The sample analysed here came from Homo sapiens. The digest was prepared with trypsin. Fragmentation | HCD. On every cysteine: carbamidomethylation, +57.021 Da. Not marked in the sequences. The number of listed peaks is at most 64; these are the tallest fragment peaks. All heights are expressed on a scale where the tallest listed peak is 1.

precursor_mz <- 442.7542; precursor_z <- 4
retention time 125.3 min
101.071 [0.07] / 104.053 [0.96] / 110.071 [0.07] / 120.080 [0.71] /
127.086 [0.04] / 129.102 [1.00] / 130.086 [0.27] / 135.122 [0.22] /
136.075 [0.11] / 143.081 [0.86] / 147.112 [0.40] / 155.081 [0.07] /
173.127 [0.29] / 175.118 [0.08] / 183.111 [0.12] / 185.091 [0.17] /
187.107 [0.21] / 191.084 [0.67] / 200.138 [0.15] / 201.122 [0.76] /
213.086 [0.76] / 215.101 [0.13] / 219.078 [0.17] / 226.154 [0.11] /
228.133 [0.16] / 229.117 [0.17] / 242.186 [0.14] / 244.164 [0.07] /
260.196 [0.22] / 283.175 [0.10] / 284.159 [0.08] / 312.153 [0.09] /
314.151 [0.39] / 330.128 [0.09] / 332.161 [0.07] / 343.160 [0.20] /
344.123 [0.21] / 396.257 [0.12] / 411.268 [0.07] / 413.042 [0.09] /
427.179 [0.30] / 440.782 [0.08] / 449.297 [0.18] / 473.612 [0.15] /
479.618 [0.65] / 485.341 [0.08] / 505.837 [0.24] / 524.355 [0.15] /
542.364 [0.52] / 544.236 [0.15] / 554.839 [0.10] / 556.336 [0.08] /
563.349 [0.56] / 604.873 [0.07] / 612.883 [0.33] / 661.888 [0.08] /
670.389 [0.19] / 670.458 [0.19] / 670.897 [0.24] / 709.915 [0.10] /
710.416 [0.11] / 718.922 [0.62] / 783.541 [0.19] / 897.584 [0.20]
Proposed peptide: ISMPDVDLNLKGPKLK
Estimated confidence: uncertain
Other candidates: ISMPDVDLNLKGPKIK, uncertain
I/L variants: identical fragment masses.
Measured neutral mass: 1766.988 Da
Ions assigned under the best match: {"y1-H2O": 129.102, "immonium M": 104.053, "internal PD": 213.086, "b2": 201.122, "internal SM-CO": 191.084, "y13 3+": 479.618, "y13 2+": 718.922, "y10 2+": 563.349, "y5": 542.364, "y1": 147.112, "b3-H2O": 314.151, "y11 2+": 612.883, "internal PDVD": 427.179, "a2": 173.127, "y1-NH3": 130.086, "y9 2+": 505.837, "y12 2+ iso1": 670.897, "y2": 260.196, "internal MPD": 344.123, "internal DV-CO": 187.107, "y8": 897.584, "internal DLN": 343.160, "y7": 783.541, "y12 2+": 670.389, "y6": 670.458, "y8 2+": 449.297, "internal SM": 219.078, "internal DL": 229.117, "internal PD-CO": 185.091, "internal LN": 228.133, "internal LN-CO": 200.138, "b5": 544.236, "y2-H2O": 242.186, "internal DV": 215.101, "internal LKGP": 396.257, "b2-H2O": 183.111, "y13-NH3 2+": 710.416, "internal PK": 226.154, "internal KGP": 283.175, "y13-H2O 2+": 709.915, "y10-NH3 2+": 554.839, "internal PDV": 312.153, "internal DVD": 330.128, "y4": 485.341, "y8-NH3 2+": 440.782, "y12-NH3 2+": 661.888, "internal GP": 155.081, "b3": 332.161, "internal KGPK": 411.268, "internal GP-CO": 127.086}